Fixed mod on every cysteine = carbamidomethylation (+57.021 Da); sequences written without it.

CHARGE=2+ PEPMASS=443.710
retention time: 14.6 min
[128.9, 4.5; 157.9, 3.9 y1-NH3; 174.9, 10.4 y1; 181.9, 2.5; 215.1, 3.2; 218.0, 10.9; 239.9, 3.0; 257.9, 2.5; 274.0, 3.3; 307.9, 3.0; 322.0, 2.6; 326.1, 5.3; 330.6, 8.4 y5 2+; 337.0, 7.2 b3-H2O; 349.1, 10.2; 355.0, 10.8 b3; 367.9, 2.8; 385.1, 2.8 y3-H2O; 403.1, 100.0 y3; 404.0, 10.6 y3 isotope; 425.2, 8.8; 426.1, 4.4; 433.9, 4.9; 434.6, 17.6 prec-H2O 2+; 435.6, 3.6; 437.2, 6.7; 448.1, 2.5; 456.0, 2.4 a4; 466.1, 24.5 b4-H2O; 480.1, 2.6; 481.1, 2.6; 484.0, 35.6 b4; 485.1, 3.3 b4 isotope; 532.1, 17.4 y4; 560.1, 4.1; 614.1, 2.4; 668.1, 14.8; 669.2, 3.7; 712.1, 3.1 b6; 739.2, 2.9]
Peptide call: [-17.0265]-QDKEPMR
Assignment confidence: 98%
Mods: cyclisation to pyroglutamate on the N-terminus
Elemental formula: C36H59N11O13S
Backbone bonds with an ion: 4 of 6
Protein: UDP-N-acetylmuramate--L-alanine ligase (murC, P65471)
Position in protein: 277-283
Species: Escherichia coli
Observed mass: 885.405 Da
Stretches of unproven order: Q1-D2, P5-M6

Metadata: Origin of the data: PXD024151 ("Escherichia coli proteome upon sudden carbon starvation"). Taxon: Escherichia coli. Protease: trypsin. Recorded with CID fragmentation (instrument: LTQ Orbitrap Elite). Expect fragment mass errors of up to 0.5 m/z.